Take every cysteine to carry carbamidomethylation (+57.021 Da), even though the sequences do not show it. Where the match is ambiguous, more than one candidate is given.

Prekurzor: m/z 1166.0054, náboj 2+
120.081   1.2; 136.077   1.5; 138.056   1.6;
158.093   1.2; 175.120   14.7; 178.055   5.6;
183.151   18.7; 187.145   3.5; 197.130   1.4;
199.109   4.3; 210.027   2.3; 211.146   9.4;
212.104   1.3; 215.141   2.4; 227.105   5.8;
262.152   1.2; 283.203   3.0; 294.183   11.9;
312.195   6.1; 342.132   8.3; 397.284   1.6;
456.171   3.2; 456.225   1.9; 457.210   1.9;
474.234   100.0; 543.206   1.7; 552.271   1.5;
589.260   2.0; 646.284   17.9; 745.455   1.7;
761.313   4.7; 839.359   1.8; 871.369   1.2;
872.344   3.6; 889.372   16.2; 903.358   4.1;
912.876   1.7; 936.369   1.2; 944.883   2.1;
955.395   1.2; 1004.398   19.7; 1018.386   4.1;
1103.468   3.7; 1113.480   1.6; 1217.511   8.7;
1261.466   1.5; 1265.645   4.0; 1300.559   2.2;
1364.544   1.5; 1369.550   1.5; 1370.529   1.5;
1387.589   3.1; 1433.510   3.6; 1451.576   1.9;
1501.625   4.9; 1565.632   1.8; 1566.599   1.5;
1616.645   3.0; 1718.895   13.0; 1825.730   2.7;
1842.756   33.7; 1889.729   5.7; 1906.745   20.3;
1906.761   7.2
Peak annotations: y1-NH3 = 158.093, y1 = 175.120, int. PL-CO = 183.151, a2 = 187.145, b2-H2O = 197.130, int. TP = 199.109, int. PL = 211.146, b2 = 215.141, int. PE = 227.105, b3-H2O = 294.183, b3 = 312.195, int. PED = 342.132, y4-H2O = 456.225, y4-NH3 = 457.210, y4 = 474.234, int. PEDNS = 543.206, int. PLPED = 552.271, y5 = 589.260, y6 = 646.284, y7 = 761.313, y8-NH3 = 872.344, y8 = 889.372, y9 = 1004.398, y10 = 1103.468, y11 = 1217.511, y12 = 1364.544, y13-CH4SO = 1387.589, y13 = 1451.576, y14-CH4SO = 1501.625, y14 = 1565.632, y15-CH4SO = 1616.645, y17-CH4SO = 1842.756, y17-NH3 = 1889.729, y17 = 1906.745
Peptide: LTPLPEDNSM[Oxidation]NVDQDGDPSDR (almost certain, 99%)
Mods: oxidation on M10; Monoisotopic mass: 2329.9968 Da; Precursor mass error: -0.3 ppm; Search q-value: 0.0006; Source protein: DNA-dependent protein kinase catalytic subunit (PRKDC, P78527); Location: 3197-3217; Precursor neutral mass: 2329.996 Da

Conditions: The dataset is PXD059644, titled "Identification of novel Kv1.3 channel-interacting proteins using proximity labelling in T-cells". Material from Homo sapiens was analysed. The sample: strain: Jurkat clone E6-1; material: cells; medium: RPMI-1640 with 10% FBS. The protease here was trypsin. Source instrument: Q Exactive. Note that fragments of known charge are reported as if singly charged.